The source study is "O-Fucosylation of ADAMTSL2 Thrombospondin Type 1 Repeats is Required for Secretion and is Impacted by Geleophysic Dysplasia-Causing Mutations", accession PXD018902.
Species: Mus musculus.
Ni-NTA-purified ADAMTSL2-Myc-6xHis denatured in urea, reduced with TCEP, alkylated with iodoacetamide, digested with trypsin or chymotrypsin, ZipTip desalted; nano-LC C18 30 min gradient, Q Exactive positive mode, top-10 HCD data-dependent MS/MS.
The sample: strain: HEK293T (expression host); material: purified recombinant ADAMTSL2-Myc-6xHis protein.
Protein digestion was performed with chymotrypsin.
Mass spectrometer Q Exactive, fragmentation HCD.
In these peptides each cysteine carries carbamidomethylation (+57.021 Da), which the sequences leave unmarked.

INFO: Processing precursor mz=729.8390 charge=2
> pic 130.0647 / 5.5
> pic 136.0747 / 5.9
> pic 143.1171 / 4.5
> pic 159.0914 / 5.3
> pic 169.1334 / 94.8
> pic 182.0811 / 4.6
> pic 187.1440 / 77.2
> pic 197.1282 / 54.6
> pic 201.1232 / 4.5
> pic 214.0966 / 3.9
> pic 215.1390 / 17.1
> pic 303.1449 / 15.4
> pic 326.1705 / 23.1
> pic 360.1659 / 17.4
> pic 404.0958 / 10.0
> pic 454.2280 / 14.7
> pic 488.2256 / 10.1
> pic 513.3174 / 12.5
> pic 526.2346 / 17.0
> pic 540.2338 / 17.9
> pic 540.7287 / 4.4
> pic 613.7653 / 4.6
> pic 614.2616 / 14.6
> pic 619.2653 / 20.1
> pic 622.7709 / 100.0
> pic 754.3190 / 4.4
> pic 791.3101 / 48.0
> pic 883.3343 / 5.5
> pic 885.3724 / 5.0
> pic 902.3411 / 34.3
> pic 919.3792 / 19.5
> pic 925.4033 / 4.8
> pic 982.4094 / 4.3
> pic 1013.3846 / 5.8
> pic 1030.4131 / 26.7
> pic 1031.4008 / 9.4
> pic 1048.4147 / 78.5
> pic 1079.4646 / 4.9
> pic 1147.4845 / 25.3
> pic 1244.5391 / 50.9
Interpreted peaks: 622.7709 y11++, 1048.4147 y9, 187.1440 a2, 197.1282 b2-H2O, 1244.5391 y11, 791.3101 y7, 902.3411 y8-NH3, 1030.4131 y9-H2O, 1147.4845 y10, 326.1705 internal PVE, 619.2653 y5, 919.3792 y8, 360.1659 y3, 215.1390 b2, 303.1449 y2, 454.2280 internal PVEQ, 614.2616 y11-NH3++, 488.2256 y4, 613.7653 y11-H2O++
Call: TLPVEQGDMQGHF, probability 99%
Modifications: none | Error: +1.7 ppm | Intensity explained: 74% | Backbone bonds with an ion: 9 of 12 | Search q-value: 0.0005 | Source protein: Alpha-2-macroglobulin (A2M, Q7SIH1) | Residues: 512-524 | Neutral mass: 1457.663 Da | Order taken from the database: T1-L2, G7-D8, H12-F13